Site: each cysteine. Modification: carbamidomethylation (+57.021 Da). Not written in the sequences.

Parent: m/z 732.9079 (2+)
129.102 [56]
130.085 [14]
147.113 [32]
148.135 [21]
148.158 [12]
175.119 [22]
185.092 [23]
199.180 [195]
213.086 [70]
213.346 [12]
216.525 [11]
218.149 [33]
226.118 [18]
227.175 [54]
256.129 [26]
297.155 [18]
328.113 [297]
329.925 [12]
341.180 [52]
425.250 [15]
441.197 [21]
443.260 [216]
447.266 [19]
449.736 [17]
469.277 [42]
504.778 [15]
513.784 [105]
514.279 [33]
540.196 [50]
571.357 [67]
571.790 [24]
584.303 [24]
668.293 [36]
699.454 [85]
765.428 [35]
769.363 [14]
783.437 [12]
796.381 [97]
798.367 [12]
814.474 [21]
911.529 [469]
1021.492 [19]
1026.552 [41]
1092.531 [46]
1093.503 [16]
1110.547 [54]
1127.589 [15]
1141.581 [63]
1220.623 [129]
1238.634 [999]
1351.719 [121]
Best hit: ILPDDPDKKPQAK
Probability correct: 0.99
PTMs: none
Chemical formula: C65H109N17O21
Calculated mass: 1463.7984 Da
Precursor error: +1.9 ppm
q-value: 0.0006
Precursor neutral mass: 1463.801 Da
Stretches of unproven order: P10-Q11
Matched peaks:
1238.634 y11
911.529 y8
328.113 internal PDD
443.260 y4
199.180 a2
1220.623 y11-H2O
1351.719 y12
513.784 y9^2
699.454 y6
213.086 internal PD
571.357 y5
1141.581 y10
129.102 y1-H2O
227.175 b2
341.180 internal PDK
540.196 internal PDDPD
469.277 internal PDKK
1026.552 y9
218.149 y2
147.113 y1
185.092 internal PD-CO
441.197 internal LPDD
814.474 y7
447.266 y8-H2O^2
226.118 internal PQ
297.155 internal PQA
425.250 y4-H2O
504.778 y9-H2O^2
130.085 y1-NH3

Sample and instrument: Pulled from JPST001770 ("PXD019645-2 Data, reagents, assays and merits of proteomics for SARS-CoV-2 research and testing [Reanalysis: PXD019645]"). Cleaved with trypsin. For these measurements the instrument was Orbitrap Fusion Lumos.